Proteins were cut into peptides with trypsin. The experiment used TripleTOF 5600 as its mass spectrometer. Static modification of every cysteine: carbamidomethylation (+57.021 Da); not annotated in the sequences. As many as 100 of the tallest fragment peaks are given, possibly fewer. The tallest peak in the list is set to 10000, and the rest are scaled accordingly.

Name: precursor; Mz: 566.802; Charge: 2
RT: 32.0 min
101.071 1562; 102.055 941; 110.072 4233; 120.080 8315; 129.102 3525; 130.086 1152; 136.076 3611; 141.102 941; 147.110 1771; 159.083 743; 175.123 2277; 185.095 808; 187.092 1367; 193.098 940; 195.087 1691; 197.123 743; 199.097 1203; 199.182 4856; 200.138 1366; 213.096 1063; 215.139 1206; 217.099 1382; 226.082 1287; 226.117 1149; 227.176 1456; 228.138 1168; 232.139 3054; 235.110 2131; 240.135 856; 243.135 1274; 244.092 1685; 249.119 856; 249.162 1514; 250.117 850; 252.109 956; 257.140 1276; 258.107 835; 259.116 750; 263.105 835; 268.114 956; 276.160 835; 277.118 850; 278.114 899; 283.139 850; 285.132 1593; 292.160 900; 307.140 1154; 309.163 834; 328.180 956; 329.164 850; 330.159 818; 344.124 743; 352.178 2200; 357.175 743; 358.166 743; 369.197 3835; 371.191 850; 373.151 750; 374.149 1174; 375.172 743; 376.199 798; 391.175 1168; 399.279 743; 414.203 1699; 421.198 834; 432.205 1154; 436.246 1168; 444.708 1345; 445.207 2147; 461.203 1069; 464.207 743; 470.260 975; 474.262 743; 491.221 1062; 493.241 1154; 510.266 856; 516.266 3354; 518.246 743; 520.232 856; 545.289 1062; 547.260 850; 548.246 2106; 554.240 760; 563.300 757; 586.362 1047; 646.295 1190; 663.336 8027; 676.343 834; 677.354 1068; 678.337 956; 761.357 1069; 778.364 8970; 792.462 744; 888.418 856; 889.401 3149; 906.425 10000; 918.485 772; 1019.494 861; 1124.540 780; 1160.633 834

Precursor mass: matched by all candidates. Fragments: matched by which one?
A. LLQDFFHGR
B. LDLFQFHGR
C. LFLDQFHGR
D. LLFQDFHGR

Option: A; peptide: LLQDFFHGR. Matched fragment ions of the b and y series: 10 for A, 5 for B, 5 for C and 7 for D.

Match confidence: near certain
Assigned peaks: 906.425 is y7, 778.364 is y6, 120.080 is imm F, 663.336 is y5, 199.182 is a2, 110.072 is imm H, 369.197 is y3, 516.266 is y4, 889.401 is y7-NH3, 232.139 is y2, 352.178 is y3-NH3, 445.207 is y7-NH3++, 195.087 is int. HG, 244.092 is int. QD, 285.132 is int. FH, 101.071 is imm Q, 227.176 is b2, 444.708 is y7-H2O++, 257.140 is int. FH-CO, 432.205 is int. FFH, 470.260 is b4, 1019.494 is y8, 510.266 is y8++, 888.418 is y7-H2O, 357.175 is int. LQD